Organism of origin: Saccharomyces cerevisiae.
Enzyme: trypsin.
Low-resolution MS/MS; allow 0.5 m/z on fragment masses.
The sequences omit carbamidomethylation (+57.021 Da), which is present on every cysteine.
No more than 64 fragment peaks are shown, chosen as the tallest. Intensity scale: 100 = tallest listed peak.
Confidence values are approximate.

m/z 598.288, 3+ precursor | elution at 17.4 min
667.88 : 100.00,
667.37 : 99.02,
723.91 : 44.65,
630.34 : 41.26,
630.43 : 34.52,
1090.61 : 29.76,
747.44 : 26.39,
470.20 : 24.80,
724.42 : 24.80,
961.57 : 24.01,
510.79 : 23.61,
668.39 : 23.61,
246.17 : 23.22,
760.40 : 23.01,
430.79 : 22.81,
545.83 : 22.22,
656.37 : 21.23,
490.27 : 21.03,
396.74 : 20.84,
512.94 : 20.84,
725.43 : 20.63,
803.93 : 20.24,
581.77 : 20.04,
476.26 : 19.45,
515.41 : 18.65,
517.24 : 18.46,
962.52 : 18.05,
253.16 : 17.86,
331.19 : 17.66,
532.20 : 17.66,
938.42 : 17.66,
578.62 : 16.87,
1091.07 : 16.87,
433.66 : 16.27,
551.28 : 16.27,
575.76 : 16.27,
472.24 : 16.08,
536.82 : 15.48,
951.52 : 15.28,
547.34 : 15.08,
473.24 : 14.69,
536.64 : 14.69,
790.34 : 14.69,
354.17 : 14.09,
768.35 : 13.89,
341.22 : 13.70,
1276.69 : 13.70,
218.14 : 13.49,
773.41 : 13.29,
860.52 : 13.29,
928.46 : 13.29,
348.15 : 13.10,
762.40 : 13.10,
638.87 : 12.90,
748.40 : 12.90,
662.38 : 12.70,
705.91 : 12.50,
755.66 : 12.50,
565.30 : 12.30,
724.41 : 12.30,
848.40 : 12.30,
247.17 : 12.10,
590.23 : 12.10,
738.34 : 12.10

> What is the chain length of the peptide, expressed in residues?
Peptide length = 15 residues.

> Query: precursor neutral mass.
1791.842 Da, obtained as 3 × (m/z − 1.00728).

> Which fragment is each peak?
y4 515.41
y5 +D 630.34
y7 +TE 860.52
y7^2 430.79
y8 +T 961.57
y9 +E 1090.61
y9^2 545.83
y10 +W 1276.69
y10^2 638.87
y11^2 +G 667.37
y12^2 +I 723.91
y13^2 +C 803.93
b5 517.24
y8 M+1 962.52

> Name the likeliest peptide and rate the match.
1. DACIGWETTEDVLRK (prob. 99%)

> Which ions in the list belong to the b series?
b5.